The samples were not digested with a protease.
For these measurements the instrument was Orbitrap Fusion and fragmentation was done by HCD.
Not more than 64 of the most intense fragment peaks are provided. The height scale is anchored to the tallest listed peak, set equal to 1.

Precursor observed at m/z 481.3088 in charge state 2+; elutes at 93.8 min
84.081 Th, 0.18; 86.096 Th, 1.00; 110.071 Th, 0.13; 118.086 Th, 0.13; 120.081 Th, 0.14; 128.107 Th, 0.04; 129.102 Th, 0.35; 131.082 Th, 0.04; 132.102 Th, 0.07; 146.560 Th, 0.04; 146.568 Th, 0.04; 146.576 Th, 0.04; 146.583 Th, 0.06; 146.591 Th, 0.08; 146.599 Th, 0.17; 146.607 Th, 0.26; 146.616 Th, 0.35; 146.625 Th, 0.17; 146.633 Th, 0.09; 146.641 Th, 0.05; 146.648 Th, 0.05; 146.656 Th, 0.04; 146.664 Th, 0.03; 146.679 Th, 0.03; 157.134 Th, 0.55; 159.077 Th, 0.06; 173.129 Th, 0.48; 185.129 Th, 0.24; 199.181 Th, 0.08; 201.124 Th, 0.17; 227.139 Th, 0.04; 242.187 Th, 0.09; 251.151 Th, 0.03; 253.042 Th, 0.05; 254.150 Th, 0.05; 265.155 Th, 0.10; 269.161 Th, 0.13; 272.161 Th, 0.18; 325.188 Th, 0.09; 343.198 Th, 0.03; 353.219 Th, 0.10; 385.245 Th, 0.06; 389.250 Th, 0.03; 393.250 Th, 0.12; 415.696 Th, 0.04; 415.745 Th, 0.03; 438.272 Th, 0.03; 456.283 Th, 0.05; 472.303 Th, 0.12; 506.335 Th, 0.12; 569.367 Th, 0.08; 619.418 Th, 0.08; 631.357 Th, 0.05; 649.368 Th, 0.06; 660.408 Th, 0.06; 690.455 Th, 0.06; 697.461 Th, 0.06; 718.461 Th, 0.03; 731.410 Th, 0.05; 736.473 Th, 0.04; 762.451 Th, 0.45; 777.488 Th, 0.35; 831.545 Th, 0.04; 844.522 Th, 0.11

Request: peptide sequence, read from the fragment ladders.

The neutral mass calculated from the precursor m/z 481.3088 and charge 2+ is 960.603 Da.

From a start of water plus a proton (19.018), the y ions read from the C-terminal end:
y1 118.086: +99.068 = V
y2 265.155: +147.069 = F
y3 393.250: +128.095 = K
y4 506.335: +113.085 = L/I
y5 619.418: +113.083 = L/I
y6 690.455: +71.037 = A
y7 777.488: +87.033 = S
MH+ exceeds the last y ion by 184.12, corresponding to a gap, perhaps A + L/I

The b series goes from the N-terminus, and its starting value is a proton (1.007):
b2 185.129: +184.122 = a gap, perhaps A + L/I
b3 272.161: +87.032 = S
b4 343.198: +71.037 = A
b5 456.283: +113.085 = L/I
b6 569.367: +113.084 = L/I
b7 697.461: +128.094 = K
b8 844.522: +147.061 = F
Remaining mass between the last b ion and MH+ - H2O: 99.08 = V

Partial sequence: [184.122]SALLKFV. L = Leu or Ile.

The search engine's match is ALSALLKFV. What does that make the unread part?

184.122 = AL (calculated 184.121)
Whole peptide: calculated 960.601 Da, measured 960.603.

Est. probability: 0.99
Identified fragments: y1 at 118.086, y2 at 265.155, y3 at 393.250, y4 at 506.335, y5 at 619.418, y6 at 690.455, y7 at 777.488, y7++ at 389.250, b2 at 185.129, b3 at 272.161, b4 at 343.198, b5 at 456.283, b6 at 569.367, b7 at 697.461, b8 at 844.522, b3-H2O at 254.150, b4-H2O at 325.188, b5-H2O at 438.272, a2 at 157.134, prec-H2O++ at 472.303, int. SA-CO at 131.082, int. SA at 159.077, int. LS-CO at 173.129, int. LS at 201.124, int. LK at 242.187, int. LSAL at 385.245, immonium K-NH3 at 84.081, immonium L/I at 86.096, immonium F at 120.081